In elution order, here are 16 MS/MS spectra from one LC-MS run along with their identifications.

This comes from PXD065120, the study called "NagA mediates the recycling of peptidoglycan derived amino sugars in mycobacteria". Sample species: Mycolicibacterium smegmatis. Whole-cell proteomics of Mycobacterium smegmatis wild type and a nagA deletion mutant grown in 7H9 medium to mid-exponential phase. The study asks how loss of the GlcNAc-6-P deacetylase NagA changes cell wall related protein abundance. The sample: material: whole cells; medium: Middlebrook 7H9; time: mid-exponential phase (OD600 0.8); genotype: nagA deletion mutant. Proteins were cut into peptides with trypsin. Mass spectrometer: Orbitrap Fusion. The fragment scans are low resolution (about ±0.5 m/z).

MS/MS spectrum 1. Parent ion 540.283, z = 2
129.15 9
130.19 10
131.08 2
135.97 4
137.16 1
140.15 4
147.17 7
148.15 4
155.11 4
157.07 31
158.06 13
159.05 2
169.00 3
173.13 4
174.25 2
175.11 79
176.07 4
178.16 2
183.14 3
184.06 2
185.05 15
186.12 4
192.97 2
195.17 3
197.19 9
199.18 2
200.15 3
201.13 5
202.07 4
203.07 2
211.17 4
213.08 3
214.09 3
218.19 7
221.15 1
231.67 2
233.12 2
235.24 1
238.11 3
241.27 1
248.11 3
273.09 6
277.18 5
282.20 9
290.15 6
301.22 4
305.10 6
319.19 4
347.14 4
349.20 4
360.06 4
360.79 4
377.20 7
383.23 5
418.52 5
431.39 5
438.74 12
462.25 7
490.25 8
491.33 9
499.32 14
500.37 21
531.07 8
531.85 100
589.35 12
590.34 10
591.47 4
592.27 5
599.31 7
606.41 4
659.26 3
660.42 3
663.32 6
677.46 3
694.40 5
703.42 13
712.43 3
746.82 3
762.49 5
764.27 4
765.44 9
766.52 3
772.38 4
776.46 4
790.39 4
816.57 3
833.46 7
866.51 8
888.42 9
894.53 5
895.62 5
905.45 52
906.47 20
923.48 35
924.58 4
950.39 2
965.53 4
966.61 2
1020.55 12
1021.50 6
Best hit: RGYIVNSDR 99%
Explained peaks: a1 (129.15), y1-H2O (157.07), y1 (175.11), b2-NH3 (197.19), b2 (214.09), y2 (290.15), a3 (349.20), b4 (490.25), y4 (491.33), p-H2O^2+ (531.07), b5 (589.35), y5 (590.34), y5 isotope (591.47), y6 or b6 (703.42), a7 (762.49), b7-H2O (772.38), b7 (790.39), y7 (866.51), b8-NH3 (888.42), b8 (905.45), y8 (923.48), y8 isotope (924.58)

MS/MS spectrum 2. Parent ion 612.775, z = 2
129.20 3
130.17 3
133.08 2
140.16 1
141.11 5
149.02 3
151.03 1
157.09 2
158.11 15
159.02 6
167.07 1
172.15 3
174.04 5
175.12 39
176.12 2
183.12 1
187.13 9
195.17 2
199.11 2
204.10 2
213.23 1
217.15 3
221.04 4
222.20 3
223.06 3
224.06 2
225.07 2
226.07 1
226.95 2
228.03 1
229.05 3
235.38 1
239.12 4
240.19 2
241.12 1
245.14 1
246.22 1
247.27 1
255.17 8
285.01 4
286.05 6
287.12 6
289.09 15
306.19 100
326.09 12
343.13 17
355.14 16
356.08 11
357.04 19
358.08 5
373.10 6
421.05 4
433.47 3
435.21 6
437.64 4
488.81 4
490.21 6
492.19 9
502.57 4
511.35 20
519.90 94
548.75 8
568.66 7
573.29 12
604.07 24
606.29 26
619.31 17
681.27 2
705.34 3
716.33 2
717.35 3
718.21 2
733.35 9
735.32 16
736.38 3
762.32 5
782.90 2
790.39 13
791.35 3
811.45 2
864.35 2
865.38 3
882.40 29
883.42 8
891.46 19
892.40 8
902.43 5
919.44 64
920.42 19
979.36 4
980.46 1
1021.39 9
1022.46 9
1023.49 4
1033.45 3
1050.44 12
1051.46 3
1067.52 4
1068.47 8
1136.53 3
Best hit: ADRFENGEMR 99%
Explained peaks: y1-NH3 (158.11), y1 (175.12), b2 (187.13), y2-NH3 (289.09), y2 (306.19), b3-NH3 (326.09), b3 (343.13), y3 (435.21), b4 (490.21), y4 (492.19), y8^2+ (519.90), p-H2O^2+ (604.07), y5 (606.29), b5 (619.31), a6 (705.34), b6-NH3 (716.33), y6-H2O (717.35), b6 (733.35), y6 (735.32), y6 isotope (736.38), b7 (790.39), b7 isotope (791.35), y7-H2O (864.35), y7-NH3 (865.38), y7 (882.40), y7 isotope (883.42), a8 (891.46), b8-NH3 (902.43), b8 (919.44), b8 isotope (920.42), y8-NH3 (1021.39), b9-NH3 (1033.45), b9 (1050.44), b9 isotope (1051.46), y9-NH3 (1136.53)

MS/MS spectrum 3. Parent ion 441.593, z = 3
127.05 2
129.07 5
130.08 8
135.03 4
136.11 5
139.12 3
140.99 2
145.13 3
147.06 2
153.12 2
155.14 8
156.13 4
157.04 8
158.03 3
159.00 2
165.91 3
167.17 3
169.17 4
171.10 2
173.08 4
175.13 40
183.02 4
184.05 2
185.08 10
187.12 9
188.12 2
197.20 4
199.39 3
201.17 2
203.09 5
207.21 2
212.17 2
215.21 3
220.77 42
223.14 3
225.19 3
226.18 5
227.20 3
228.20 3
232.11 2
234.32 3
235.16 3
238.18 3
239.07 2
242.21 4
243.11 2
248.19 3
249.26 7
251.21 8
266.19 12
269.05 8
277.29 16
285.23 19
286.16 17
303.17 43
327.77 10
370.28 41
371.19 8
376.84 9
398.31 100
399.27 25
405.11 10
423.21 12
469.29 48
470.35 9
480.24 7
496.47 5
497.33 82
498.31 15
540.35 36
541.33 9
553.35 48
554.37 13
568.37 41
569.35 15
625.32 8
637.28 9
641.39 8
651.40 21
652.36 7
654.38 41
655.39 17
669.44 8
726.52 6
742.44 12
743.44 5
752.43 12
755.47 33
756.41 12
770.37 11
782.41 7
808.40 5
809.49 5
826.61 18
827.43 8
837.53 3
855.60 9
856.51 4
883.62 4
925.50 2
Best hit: RGALVATTLHQR 99%
Explained peaks: y1-H2O (157.04), y1 (175.13), y3^2+ (220.77), y4^2+ (277.29), b3 or y2-H2O (285.23), y2 (303.17), y5^2+ (327.77), b8-H2O^2+ (376.84), b4 (398.31), b4 isotope (399.27), y3-NH3 (423.21), b5 (497.33), b5 isotope (498.31), y4 (553.35), y4 isotope (554.37), b6 (568.37), b6 isotope (569.35), b7-H2O (651.40), y5 (654.38), y5 isotope (655.39), b7 (669.44), b8-H2O (752.43), y6 (755.47), y6 isotope (756.41), b8 (770.37), y7 (826.61), y7 isotope (827.43), b9 (883.62), y8 (925.50)

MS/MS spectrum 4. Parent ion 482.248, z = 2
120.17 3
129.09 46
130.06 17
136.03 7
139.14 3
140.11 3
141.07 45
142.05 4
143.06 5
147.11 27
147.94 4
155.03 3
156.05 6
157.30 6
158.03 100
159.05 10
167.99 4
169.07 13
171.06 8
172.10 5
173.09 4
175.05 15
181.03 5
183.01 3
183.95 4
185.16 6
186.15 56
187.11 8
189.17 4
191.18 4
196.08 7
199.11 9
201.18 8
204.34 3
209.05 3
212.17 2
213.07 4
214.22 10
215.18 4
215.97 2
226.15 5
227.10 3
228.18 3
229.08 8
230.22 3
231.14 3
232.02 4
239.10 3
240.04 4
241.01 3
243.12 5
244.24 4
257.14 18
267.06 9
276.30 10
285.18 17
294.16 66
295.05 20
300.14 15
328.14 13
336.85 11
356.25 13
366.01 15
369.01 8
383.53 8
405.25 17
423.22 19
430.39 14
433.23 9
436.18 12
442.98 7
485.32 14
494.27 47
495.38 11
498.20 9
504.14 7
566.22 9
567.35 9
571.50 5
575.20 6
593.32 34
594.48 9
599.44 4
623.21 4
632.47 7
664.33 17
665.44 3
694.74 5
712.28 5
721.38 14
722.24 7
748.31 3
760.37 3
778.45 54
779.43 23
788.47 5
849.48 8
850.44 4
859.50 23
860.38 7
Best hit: NAGGAVAEFK 99%
Explained peaks: F immonium (120.17), y1-H2O (129.09), y1 (147.11), a2 (158.03), b2-H2O (167.99), b2-NH3 (169.07), b2 (186.15), b3-NH3 (226.15), b3 (243.12), y2 (294.16), b4 (300.14), y3-H2O (405.25), y3 (423.22), y4 (494.27), y4 isotope (495.38), y5 (593.32), y5 isotope (594.48), y6 (664.33), y6 isotope (665.44), y7 (721.38), y7 isotope (722.24), y8-H2O (760.37), y8 (778.45), y8 isotope (779.43), y9 (849.48), y9 isotope (850.44)

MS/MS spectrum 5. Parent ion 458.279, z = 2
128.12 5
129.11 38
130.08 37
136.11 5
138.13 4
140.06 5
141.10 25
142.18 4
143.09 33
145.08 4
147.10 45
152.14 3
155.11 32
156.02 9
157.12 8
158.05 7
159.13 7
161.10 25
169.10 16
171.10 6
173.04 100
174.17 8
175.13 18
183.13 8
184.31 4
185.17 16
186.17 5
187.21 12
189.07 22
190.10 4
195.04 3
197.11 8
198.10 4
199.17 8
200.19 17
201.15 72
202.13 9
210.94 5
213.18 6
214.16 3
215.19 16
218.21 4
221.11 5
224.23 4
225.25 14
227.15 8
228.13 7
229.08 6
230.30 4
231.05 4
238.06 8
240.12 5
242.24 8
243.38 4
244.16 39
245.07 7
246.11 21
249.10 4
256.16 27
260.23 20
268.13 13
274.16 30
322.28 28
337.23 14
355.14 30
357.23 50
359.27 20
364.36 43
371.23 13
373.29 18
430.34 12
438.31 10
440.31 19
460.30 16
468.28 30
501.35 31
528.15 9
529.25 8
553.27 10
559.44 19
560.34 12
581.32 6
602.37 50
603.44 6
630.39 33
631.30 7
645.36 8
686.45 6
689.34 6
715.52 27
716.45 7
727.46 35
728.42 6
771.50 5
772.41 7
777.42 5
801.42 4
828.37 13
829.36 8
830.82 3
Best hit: AELAASLIK 99%
Explained peaks: y1-H2O (129.11), y1 (147.10), a2 (173.04), b2-H2O (183.13), b2 (201.15), y2-H2O (242.24), y2 (260.23), y3 (373.29), b5-H2O (438.31), y4 (460.30), y6 (602.37), y6 isotope (603.44), y7 (715.52), y7 isotope (716.45)

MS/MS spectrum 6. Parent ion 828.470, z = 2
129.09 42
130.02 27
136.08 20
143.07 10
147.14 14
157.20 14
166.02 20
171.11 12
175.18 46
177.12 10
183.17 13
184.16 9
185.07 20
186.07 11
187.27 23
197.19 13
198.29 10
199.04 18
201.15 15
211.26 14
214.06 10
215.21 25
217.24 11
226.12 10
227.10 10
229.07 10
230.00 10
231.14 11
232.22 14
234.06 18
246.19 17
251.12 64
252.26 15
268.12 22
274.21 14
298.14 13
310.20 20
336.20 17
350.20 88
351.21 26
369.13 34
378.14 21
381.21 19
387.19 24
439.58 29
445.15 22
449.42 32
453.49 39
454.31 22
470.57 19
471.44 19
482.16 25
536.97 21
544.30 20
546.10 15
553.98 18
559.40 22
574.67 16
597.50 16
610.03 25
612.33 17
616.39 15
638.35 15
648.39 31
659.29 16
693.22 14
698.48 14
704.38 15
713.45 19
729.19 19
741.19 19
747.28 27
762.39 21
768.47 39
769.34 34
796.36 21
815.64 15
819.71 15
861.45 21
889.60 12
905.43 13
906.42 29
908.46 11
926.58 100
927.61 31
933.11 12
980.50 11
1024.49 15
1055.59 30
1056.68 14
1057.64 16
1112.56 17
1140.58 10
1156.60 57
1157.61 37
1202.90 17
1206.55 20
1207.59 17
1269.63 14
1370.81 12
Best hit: LTATLTEPLTSPAGKR 90%
Explained peaks: y1 (175.18), b2-H2O (197.19), b2 (215.21), b3-H2O (268.12), b4 (387.19), p-H2O^2+ (819.71), y9 (926.58), y9 isotope (927.61), y10 (1055.59), y10 isotope (1056.68), y11 (1156.60), y11 isotope (1157.61), y12 (1269.63), y13 (1370.81)

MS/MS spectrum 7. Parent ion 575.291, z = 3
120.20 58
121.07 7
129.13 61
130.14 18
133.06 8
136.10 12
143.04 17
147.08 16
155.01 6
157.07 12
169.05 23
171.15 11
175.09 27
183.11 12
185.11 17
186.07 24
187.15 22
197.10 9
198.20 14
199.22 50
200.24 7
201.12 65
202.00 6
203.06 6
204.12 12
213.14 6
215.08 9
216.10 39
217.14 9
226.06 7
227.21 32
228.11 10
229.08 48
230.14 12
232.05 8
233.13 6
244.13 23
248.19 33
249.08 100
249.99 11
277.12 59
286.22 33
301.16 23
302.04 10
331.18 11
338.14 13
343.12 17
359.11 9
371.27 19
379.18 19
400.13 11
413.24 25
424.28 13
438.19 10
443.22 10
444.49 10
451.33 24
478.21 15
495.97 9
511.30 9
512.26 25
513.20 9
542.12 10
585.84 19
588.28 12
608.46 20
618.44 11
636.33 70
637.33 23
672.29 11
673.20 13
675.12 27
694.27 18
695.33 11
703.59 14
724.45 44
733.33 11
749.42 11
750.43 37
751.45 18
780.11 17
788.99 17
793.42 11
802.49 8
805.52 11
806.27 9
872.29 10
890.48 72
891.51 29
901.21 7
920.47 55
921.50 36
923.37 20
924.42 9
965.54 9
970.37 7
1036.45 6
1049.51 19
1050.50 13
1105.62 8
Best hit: FEVDQSKPVSEVMTK 99%
Explained peaks: F immonium (120.20), y1-H2O (129.13), y1 (147.08), y2 (248.19), a2 (249.08), b2 (277.12), y3 (379.18), y4 (478.21), y12^2+ (675.12), y6 (694.27), y6 isotope (695.33), y13^2+ (724.45), y14^2+ (788.99), y7 (793.42), y8 (890.48), y8 isotope (891.51), y10 (1105.62)

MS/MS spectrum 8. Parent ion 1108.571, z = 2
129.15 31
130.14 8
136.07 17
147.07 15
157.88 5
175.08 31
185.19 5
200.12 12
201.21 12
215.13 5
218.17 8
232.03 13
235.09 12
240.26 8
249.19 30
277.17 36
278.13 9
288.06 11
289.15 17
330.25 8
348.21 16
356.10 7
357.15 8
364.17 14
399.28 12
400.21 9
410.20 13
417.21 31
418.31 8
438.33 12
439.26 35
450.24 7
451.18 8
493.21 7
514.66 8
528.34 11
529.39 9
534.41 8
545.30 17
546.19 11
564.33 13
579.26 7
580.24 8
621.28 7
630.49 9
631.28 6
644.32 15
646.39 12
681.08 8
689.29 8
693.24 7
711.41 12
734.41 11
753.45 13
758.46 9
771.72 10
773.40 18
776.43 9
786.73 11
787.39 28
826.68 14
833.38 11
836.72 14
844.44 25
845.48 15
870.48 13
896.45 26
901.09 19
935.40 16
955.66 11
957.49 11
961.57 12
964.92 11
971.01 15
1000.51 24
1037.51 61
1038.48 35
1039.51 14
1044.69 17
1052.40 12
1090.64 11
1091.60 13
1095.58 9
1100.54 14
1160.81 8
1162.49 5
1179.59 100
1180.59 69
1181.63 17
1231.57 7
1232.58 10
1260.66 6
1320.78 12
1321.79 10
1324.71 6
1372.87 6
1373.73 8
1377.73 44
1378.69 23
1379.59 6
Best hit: IYAESFKGPEHLAEVQQAAK 99%
Explained peaks: y1-H2O (129.15), Y immonium (136.07), y1 (147.07), y2-H2O (200.12), y2 (218.17), a2 (249.19), b2 (277.17), y3 (289.15), b3-H2O (330.25), b3 (348.21), y4-H2O (399.28), y4 (417.21), y4 isotope (418.31), y5 (545.30), b5 (564.33), b11^2+ (630.49), y6 (644.32), y13^2+ (689.29), b6-H2O (693.24), b6 (711.41), y14^2+ (753.45), y7 (773.40), y8 (844.44), y8 isotope (845.48), y16^2+ (870.48), b8 (896.45), y9 (957.49), a11 (1231.57), y12 (1320.78), y12 isotope (1321.79), b12 (1372.87), y13 (1377.73), y13 isotope (1378.69)

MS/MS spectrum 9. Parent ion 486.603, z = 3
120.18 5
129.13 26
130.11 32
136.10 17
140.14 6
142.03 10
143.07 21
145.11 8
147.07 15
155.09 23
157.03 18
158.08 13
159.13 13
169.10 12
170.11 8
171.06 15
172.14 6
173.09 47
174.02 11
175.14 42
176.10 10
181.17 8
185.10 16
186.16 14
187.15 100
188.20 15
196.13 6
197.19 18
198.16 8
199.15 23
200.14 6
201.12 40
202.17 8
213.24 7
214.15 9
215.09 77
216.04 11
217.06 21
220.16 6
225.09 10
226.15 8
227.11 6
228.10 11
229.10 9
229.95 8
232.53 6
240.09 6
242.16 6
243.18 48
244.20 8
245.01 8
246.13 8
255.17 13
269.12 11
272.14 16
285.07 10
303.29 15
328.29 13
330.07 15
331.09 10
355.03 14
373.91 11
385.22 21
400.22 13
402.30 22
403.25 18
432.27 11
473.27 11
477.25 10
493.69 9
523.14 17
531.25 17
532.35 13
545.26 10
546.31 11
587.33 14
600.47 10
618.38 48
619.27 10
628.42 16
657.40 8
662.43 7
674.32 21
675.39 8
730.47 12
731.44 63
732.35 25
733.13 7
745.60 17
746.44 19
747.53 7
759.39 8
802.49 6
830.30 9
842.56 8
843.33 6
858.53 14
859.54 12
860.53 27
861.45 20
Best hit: AETLGQLAEIERK 90%
Explained peaks: y1-NH3 (130.11), y1 (147.07), a2 (173.09), b2 (201.12), y2 (303.29), y3 (432.27), y4 (545.26), b6 (600.47), y5 (674.32), y5 isotope (675.39), y7 (858.53)

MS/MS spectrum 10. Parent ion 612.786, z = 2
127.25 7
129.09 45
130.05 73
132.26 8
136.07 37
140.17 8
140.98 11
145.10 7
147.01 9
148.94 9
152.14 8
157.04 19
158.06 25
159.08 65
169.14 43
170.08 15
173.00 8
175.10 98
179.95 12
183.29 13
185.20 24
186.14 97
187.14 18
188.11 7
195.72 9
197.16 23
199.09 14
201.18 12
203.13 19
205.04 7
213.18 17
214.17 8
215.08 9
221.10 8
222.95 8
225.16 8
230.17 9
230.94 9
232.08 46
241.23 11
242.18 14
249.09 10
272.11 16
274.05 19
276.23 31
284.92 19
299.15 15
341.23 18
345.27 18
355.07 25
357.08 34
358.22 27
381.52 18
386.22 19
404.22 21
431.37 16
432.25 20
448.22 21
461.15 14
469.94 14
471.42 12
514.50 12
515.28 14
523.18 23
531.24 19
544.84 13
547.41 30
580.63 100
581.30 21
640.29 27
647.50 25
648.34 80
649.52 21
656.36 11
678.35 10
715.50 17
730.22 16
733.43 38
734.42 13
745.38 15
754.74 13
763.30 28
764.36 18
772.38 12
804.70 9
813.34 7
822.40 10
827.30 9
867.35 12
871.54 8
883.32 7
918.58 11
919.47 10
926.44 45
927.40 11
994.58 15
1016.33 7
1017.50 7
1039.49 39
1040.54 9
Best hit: GQIYDGWETR 99%
Explained peaks: Y immonium (136.07), a2 or y1-NH3 (158.06), W immonium (159.08), b2-NH3 (169.14), y1 (175.10), b2 (186.14), y2 (276.23), b3 (299.15), y5 (648.34), y5 isotope (649.52), y6-H2O (745.38), y6 (763.30), y6 isotope (764.36), y7 (926.44), y7 isotope (927.40), y8 (1039.49), y8 isotope (1040.54)

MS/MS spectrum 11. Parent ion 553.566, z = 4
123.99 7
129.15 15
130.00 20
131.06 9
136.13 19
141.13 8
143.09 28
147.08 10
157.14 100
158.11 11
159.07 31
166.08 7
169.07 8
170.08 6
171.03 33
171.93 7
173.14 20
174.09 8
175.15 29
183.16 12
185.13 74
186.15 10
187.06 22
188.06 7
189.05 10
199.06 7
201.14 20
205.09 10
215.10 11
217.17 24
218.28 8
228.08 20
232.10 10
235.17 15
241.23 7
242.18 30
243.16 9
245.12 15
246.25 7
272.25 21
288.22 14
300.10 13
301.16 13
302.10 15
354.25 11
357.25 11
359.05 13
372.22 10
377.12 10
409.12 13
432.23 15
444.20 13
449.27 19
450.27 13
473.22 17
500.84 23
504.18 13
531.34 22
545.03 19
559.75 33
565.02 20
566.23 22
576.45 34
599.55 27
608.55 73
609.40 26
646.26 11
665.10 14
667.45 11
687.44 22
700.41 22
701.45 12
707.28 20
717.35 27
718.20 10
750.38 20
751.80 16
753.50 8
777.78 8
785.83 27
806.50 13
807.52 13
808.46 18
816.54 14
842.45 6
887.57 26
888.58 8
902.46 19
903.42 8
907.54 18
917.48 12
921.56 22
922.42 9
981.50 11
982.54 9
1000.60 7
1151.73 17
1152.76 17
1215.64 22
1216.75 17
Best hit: ALVSTGIAVAIPHGM(ox)VGLVHPR 99%
Explained peaks: a2 or y1-H2O (157.14), y1 (175.15), b2 (185.13), y2 (272.25), y3 (409.12), y10^2+ (559.75), y11^2+ (608.55), y12^2+ (665.10), y13^2+ (700.41), y15^2+ (785.83), y16^2+ (842.45), y8-NH3 (907.54), y9 (981.50), y11 (1215.64), y11 isotope (1216.75)

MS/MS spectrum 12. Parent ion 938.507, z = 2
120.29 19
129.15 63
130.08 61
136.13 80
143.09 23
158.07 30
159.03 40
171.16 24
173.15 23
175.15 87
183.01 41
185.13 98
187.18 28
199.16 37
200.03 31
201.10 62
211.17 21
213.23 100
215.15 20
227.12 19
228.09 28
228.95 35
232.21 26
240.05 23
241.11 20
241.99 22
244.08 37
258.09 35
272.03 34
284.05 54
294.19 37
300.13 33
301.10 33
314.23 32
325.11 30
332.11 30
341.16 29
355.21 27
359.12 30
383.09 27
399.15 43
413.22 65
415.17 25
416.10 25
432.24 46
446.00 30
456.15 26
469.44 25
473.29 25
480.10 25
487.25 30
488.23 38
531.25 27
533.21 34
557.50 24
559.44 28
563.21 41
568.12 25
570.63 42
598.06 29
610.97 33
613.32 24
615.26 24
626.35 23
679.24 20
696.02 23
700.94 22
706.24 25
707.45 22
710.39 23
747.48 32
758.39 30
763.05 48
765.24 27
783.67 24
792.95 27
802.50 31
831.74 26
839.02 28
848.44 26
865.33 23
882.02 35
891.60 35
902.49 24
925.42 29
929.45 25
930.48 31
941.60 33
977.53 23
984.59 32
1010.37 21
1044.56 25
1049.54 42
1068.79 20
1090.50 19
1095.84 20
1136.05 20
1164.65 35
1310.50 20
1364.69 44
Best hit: VLAEVTVDSAEAQGVIFK 99%
Explained peaks: F immonium (120.29), y1-H2O (129.15), a2 (185.13), b2 (213.23), b3 (284.05), y2 (294.19), b4 (413.22), y4-H2O (488.23), y5 (563.21), b6 (613.32), y8 (891.60), p-H2O^2+ (929.45), y10 (1049.54), y11 (1164.65), y13 (1364.69)

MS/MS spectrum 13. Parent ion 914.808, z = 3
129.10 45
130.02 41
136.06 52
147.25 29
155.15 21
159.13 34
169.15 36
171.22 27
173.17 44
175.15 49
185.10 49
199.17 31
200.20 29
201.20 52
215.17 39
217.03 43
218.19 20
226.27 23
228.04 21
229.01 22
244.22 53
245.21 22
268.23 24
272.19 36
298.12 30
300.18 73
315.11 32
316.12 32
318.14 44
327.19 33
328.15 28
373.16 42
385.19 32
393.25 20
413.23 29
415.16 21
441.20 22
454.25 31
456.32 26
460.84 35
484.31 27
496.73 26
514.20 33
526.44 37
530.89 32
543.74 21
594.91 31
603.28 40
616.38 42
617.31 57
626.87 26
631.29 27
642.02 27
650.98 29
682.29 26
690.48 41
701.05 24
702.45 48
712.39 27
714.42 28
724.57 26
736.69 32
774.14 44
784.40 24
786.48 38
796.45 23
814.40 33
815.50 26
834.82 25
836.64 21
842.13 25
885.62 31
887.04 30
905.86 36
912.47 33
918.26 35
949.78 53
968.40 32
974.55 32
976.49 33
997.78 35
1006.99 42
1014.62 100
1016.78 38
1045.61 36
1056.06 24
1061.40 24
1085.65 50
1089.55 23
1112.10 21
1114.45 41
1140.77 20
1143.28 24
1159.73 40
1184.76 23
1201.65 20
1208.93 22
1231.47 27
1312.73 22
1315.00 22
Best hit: LAEHGYDTVQPVTTANETLVFALPR 99%
Explained peaks: Y immonium (136.06), y1 (175.15), b2 (185.10), b4^2+ (226.27), y2 (272.19), y3 (385.19), y4 (456.32), y5 (603.28), y6 (702.45), b7 (786.48), y7 (815.50), b9-H2O (968.40), y9 (1045.61), b10 (1114.45), y10 (1159.73)

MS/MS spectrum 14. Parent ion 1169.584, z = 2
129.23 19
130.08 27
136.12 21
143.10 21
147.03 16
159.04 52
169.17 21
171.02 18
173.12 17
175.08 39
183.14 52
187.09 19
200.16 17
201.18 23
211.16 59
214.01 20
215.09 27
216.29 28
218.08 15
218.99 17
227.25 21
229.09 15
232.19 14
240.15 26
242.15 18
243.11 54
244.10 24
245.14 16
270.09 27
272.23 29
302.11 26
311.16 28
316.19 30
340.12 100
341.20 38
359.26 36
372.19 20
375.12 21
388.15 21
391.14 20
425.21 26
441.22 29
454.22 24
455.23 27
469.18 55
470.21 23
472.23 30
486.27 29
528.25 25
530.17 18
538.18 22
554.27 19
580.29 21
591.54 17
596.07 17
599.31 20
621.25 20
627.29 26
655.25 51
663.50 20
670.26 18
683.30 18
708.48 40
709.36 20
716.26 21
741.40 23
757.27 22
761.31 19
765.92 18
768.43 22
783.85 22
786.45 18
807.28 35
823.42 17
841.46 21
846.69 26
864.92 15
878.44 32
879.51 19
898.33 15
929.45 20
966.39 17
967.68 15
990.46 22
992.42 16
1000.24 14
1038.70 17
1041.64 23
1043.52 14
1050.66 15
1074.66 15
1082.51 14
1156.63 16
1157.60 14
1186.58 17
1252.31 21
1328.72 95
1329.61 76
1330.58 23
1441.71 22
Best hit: IEPLEEWIGDDYAVSYVAIR 99%
Explained peaks: Y immonium (136.12), W immonium (159.04), y1 (175.08), a2 (215.09), b2 (243.11), b3 (340.12), y3 (359.26), a4 (425.21), y4-NH3 (441.22), a5 (554.27), y5 (621.25), a6 (683.30), y6 (708.48), y6 isotope (709.36), y7 (807.28), y8 (878.44), y8 isotope (879.51), b8-H2O (992.42), y9 (1041.64), y10 (1156.63), y10 isotope (1157.60), y12 (1328.72), y12 isotope (1329.61), y13 (1441.71)

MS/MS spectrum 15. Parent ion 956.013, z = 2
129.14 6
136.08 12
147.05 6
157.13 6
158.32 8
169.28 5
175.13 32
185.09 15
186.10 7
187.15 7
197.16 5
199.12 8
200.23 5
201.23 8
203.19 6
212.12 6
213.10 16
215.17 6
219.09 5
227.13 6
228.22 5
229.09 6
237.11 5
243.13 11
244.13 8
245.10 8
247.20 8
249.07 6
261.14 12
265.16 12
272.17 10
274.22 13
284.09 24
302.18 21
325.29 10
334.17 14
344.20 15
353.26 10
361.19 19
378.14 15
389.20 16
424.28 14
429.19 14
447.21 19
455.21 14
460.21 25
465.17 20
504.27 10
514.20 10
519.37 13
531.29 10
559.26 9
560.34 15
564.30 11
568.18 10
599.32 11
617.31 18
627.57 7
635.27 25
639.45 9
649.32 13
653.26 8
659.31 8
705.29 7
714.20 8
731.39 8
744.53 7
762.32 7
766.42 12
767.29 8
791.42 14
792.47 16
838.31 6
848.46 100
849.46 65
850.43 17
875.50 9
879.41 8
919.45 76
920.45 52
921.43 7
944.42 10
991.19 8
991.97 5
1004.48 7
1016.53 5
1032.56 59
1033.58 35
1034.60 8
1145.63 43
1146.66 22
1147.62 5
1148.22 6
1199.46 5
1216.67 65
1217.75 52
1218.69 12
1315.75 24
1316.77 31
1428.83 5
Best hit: MSTYLVALIAGPYAVWR 99%
Explained peaks: Y immonium (136.08), y1-H2O (157.13), y1 (175.13), b2 (219.09), b3-H2O (302.18), y2-NH3 (344.20), y2 (361.19), a4 (455.21), y3 or y8^2+ (460.21), b4-H2O (465.17), y4-NH3 (514.20), y4 (531.29), a5 (568.18), b7 (766.42), y6 (791.42), y7 (848.46), y7 isotope (849.46), b8 (879.41), y8 (919.45), y8 isotope (920.45), y9 (1032.56), y9 isotope (1033.58), y10 (1145.63), y10 isotope (1146.66), y11 (1216.67), y12 (1315.75), y13 (1428.83)

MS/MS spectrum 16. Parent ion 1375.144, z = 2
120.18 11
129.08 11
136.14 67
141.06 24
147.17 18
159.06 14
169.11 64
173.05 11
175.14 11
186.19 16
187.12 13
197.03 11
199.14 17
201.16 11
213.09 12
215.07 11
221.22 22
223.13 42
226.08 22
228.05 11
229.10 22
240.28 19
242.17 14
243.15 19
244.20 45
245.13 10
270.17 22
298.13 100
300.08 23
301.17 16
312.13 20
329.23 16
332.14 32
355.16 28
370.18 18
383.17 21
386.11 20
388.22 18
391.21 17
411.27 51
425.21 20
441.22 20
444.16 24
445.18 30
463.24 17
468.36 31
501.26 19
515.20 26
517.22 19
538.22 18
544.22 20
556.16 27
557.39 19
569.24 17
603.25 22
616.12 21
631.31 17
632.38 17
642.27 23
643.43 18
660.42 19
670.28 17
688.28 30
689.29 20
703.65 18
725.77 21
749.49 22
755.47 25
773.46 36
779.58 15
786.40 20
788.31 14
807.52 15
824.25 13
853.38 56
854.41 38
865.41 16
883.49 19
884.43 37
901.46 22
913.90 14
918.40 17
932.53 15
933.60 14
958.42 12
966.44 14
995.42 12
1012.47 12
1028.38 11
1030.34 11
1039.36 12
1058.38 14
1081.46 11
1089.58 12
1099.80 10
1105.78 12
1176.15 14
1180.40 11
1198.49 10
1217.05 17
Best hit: SKDSELLQQFGAAFAGDMPAELGYGF 90%
Explained peaks: F immonium (120.18), Y immonium (136.14), b2-NH3 (199.14), y2 (223.13), y3 (386.11), y4-H2O (425.21), y5-H2O (538.22), y5 (556.16), b6-H2O (642.27), b6 (660.42), b7-H2O (755.47), b7 (773.46), y8 (853.38), y8 isotope (854.41), b8-H2O (883.49), b8-NH3 (884.43), b8 (901.46), y9-H2O (966.44), b9-NH3 (1012.47), y10-H2O (1081.46)